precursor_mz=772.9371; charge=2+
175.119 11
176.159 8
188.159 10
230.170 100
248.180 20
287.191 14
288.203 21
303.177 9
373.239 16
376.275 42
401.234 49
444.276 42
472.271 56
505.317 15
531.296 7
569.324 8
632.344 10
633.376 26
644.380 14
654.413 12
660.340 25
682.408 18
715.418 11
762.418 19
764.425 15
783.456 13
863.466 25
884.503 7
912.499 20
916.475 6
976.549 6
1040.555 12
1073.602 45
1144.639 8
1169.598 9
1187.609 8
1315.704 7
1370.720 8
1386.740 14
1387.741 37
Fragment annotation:
intact tag 230.170
b1 287.191
a2 373.239
y1 376.275
b2 401.234
a3 444.276
b3 472.271
y2 505.317
b4 569.324
y3 633.376
a5 654.413
b5 682.408
y4 762.418
parent-17^2+ 764.425
b6 783.456
y5 863.466
a7 884.503
b7 912.499
y6 976.549
b8 1040.555
y7 1073.602
y8 1144.639
b9 1169.598
Candidate sequences:
#1 (+229.16)-GNAPLTEQEK(+229.16): 0.99
Modifications: a TMT 6/10/11-plex tag on the N-terminus and a TMT 6/10/11-plex tag on K10
Chemical formula: C61[13C]8H115N15[15N]2O22
Mass error: -1.0 ppm
Matched intensity: 72%
Bond coverage: 9 of 9
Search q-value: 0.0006
Neutral mass: 1543.860 Da

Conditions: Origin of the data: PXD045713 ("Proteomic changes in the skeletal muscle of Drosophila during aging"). Sample from Drosophila melanogaster. Experimental condition: run type: fraction series; strain: w1118; material: thorax (skeletal muscle), male; mixed conditions: age 1 week and 8 weeks; fraction: 7. Enzyme used for proteolysis: trypsin. Acquired on Orbitrap Fusion with HCD.